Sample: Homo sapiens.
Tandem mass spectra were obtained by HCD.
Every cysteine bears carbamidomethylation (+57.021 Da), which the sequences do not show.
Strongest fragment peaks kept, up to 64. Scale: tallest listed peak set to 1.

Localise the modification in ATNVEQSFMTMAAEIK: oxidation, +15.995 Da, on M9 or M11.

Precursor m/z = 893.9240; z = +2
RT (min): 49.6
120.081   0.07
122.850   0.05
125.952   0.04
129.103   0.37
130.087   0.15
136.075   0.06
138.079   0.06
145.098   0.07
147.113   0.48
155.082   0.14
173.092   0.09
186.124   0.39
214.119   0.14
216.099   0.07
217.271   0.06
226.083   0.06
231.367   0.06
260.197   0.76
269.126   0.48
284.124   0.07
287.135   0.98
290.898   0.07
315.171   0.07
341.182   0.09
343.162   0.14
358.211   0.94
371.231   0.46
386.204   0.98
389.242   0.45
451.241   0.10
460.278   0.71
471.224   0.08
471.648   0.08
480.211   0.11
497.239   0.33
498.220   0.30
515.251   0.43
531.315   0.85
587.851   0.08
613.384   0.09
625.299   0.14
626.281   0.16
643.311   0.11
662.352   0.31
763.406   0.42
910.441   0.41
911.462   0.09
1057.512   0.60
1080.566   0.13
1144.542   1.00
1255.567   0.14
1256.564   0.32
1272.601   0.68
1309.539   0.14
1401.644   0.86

Judged by y6 at 662.352 and y7 at 763.406, the fit is to M9 and not to M11. Assigned site M9: ATNVEQSFM(+15.99)TMAAEIK.

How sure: high
Interpreted peaks: imm(F) = 120.081; y1-H2O = 129.103; y1-NH3 = 130.087; a2 = 145.098; y1 = 147.113; b2-H2O = 155.082; b2 = 173.092; NV-CO internal = 186.124; NV internal = 214.119; TN internal = 216.099; y2 = 260.197; b3-H2O = 269.126; b3 = 287.135; NVE internal = 343.162; a4 = 358.211; y3-H2O = 371.231; b4 = 386.204; y3 = 389.242; y4 = 460.278; NVEQ internal = 471.224; b5-H2O = 497.239; b5-NH3 = 498.220; b5 = 515.251; y5 = 531.315; b6-H2O = 625.299; b6-NH3 = 626.281; b6 = 643.311; y6 = 662.352; y7 = 763.406; y8 = 910.441; y9 = 1057.512; y10 = 1144.542; y11-NH3 = 1255.567; y11 = 1272.601; y12 = 1401.644